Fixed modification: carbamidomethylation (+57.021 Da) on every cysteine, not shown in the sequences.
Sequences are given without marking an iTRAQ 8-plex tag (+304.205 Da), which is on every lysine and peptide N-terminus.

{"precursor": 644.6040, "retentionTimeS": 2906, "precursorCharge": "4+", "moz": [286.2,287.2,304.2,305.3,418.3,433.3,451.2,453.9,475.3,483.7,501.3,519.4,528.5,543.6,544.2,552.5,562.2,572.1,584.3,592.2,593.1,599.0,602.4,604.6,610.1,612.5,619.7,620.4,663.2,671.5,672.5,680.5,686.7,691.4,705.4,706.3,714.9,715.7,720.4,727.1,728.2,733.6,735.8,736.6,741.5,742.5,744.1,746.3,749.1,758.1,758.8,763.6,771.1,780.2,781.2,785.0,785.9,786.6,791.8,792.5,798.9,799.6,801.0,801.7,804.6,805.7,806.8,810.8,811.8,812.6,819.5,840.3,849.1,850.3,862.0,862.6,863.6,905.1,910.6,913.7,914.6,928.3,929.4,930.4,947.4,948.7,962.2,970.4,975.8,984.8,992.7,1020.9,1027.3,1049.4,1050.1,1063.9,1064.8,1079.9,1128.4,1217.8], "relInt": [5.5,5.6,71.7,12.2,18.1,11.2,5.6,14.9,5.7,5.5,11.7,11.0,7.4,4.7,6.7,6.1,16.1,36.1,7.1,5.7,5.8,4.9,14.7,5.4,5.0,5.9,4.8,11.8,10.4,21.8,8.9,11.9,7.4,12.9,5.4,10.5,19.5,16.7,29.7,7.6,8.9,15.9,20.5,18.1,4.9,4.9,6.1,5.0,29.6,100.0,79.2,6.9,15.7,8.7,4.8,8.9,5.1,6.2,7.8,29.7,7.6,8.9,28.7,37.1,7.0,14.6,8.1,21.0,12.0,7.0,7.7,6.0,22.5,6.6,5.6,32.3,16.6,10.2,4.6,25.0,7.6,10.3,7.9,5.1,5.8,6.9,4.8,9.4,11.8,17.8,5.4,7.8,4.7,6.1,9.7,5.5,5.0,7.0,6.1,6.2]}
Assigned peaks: [(304.2, "y(2) +ER"), (433.3, "y(3) +E"), (562.2, "y(4) +E"), (691.4, "y(5) +E"), (819.5, "y(6) +Q"), (947.4, "y(7) +Q"), (453.9, "y(10)+++ +VRR"), (801.0, "y(12)++ +LE"), (572.1, "y(13)+++ +L"), (720.4, "y(17)+++"), (418.3, "b(1) +L"), (519.4, "b(2) +T"), (620.4, "b(3) +T"), (733.6, "b(4) +L"), (862.6, "b(5) +E"), (975.8, "b(6) +L"), (1217.8, "b(8) +LE"), (758.1, "b(16)+++"), (286.2, "y(2)-H2O"), (501.3, "b(2)-H2O"), (602.4, "b(3)-H2O"), (728.2, "b(10)-H2O++"), (863.6, "b(5) isotope")]
Possible peptides:
* LTTLELLEVRRQQEEEER [99%]
Molecular formula: C102[13C]7H187N32[15N]O38; Intensity explained: 38%; Order not shown by the fragments: L7-E8, V9-R11, E17-R18

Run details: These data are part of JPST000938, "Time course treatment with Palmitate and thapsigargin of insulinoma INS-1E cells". Source organism: Rattus rattus. The peptides come from proteins digested with trypsin. Instrument = LTQ Orbitrap Velos; fragmentation = CID. Expect fragment mass errors of up to 0.5 m/z.